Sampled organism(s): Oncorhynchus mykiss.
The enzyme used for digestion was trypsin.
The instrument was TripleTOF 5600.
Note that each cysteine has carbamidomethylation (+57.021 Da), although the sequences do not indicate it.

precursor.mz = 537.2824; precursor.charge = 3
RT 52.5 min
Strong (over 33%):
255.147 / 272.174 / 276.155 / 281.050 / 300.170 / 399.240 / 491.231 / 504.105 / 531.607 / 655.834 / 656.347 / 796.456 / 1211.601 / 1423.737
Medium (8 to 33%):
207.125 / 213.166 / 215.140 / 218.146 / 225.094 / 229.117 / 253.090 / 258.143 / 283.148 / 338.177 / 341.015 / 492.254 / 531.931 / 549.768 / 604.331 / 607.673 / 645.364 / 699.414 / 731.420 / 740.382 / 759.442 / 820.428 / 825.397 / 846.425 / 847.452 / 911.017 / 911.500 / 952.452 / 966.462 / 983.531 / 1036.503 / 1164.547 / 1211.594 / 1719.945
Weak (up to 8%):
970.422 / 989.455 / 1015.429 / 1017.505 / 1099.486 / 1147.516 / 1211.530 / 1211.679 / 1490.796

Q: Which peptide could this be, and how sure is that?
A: WLVLDHNQITNEK (99%)

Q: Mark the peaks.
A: 215.140 (internal IT), 229.117 (internal LD), 258.143 (y2-H2O), 272.174 (a2), 276.155 (y2), 300.170 (b2), 399.240 (b3), 492.254 (y8²⁺), 531.607 (precursor-NH3³⁺), 549.768 (y9²⁺), 604.331 (y5), 655.834 (y11²⁺), 846.425 (y7), 966.462 (y8-NH3), 1211.601 (y10), 1423.737 (y12)

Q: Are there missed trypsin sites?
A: Zero missed sites.

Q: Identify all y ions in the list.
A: y2, y5, y7, y8, y9, y10, y11 and y12.